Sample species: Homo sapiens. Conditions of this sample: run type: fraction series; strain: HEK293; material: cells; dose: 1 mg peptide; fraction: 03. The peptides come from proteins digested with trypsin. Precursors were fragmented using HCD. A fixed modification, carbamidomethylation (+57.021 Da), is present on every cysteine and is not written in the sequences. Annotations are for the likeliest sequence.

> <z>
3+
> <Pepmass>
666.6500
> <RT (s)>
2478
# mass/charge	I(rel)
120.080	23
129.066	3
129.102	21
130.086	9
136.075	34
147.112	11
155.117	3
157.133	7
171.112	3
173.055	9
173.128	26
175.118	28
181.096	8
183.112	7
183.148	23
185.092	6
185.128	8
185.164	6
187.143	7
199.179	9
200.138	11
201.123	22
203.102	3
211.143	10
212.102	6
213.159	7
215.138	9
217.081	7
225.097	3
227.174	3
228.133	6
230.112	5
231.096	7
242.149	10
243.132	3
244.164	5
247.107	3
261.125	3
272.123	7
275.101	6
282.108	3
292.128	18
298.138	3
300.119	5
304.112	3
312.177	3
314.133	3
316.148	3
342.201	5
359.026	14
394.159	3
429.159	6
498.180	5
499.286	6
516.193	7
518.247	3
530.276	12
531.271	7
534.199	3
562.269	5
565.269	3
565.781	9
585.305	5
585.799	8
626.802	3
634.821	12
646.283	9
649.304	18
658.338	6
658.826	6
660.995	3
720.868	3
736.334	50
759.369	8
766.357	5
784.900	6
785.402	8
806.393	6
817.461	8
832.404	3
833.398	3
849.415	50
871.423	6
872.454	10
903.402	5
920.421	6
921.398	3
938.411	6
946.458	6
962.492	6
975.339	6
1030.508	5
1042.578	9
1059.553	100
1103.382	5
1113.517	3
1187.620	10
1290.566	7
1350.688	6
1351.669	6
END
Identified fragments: 175.118 (y1); 312.177 (y2); 562.269 (y4); 649.304 (y5); 736.334 (y6); 849.415 (y7); 962.492 (y8); 1059.553 (y9); 530.276 (y9++); 1351.669 (y11); 201.123 (b2); 316.148 (b3); 518.247 (b5); 832.404 (y7-NH3); 585.799 (y10-H2O++); 833.398 (y14-NH3++); 183.112 (b2-H2O); 298.138 (b3-H2O); 903.402 (b16-H2O++); 173.128 (a2); 183.148 (internal PI-CO); 185.092 (internal TT-H2O); 199.179 (internal IL-CO); 203.102 (internal TT); 211.143 (internal PI); 217.081 (internal DT); 225.097 (internal SH); 227.174 (internal IL); 231.096 (internal TE); 304.112 (internal SDT); 394.159 (internal TEY); 136.075 (immonium Y)
Assignment: LSDTTEYQ[+0.9840]PILSSYSHR
Probability correct: 65%
Competing matches: LSDTTEYQPILSSYSHR as its M+1 isotope [30%]
The extra dalton could be deamidation or an isotope peak.
From protein: Regulation of nuclear pre-mRNA domain-containing protein 2 (RPRD2, Q5VT52) | Position in protein: 863-879 | Measured neutral mass: 1996.928 Da